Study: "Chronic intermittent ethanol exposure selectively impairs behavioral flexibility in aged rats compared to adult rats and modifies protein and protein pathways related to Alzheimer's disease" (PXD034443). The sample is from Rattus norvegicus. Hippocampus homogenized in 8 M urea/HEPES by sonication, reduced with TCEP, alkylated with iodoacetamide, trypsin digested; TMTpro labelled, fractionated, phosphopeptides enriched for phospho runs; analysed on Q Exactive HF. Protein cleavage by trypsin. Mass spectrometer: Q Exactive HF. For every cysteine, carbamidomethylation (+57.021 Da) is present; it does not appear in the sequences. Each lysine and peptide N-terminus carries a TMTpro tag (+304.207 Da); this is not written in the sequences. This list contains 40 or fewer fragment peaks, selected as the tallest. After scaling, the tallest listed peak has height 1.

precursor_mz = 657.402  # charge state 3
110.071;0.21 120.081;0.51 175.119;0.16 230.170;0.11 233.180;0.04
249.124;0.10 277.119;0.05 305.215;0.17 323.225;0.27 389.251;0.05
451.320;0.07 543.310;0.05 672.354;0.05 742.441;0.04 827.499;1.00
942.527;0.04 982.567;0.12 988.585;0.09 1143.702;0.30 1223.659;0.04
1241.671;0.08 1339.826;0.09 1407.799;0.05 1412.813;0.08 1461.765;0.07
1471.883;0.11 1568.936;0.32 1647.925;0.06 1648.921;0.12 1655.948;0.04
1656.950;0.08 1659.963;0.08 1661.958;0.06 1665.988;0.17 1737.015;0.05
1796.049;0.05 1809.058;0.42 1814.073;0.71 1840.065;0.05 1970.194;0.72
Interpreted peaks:
175.119  y1
305.215  tag ion
389.251  y3
742.441  PPKD internal
827.499  y7
942.527  y8
1143.702  b5
1339.826  b7
1471.883  y10
1568.936  y11
1970.194  parent
First choice: PPPKDPVIETIR (confidence 0.99)
Mods: only the fixed ones | Elemental formula: C78[13C]14H154N18[15N]4O24 | Monoisotopic mass: 1969.1857 Da | Intensity explained: 44% | Residues whose order the peaks leave open: P3-K4, P6-V7, I8-E9, T10-I11